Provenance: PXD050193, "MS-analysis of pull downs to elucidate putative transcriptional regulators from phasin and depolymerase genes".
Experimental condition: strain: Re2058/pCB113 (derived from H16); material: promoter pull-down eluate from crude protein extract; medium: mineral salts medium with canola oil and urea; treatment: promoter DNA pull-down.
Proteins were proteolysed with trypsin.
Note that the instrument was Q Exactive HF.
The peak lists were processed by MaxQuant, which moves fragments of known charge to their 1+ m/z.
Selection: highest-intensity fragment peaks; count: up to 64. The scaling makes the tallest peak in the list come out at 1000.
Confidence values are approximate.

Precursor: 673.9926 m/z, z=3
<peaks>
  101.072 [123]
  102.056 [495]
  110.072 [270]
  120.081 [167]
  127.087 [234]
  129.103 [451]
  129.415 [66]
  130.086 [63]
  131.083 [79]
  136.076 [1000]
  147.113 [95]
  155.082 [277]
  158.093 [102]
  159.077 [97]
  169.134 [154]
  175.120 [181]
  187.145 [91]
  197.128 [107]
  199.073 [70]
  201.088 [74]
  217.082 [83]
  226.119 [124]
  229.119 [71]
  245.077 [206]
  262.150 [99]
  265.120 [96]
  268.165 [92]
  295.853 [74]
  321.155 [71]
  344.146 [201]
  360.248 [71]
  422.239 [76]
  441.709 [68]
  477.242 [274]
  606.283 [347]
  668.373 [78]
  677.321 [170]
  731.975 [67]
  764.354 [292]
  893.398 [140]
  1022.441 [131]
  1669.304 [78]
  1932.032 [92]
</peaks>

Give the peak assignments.
ion	m/z
immonium Q	101.072
immonium E	102.056
a2	127.087
SA-CO internal	131.083
immonium Y	136.076
b2	155.082
y1-NH3	158.093
SA internal	159.077
PV-CO internal	169.134
y1	175.120
PV internal	197.128
ES-H2O internal	199.073
AE internal	201.088
ES internal	217.082
b3	226.119
y2	262.150
APV internal	268.165
b5	422.239
y4	477.242
y5	606.283
y6	677.321
y7	764.354
y8	893.398
y9	1022.441

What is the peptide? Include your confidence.
  GPAPVAQTLYEESAESQSR, probability 99%

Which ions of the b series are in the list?
b2, b3 and b5.

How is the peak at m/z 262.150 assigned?
For m/z 262.150, the assignment is y2: the last 2 residues (SR), charge 1+.

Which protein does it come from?
RNA-binding S4 domain-containing protein (H16_A1135, Q0KCJ5), residues 78 to 96.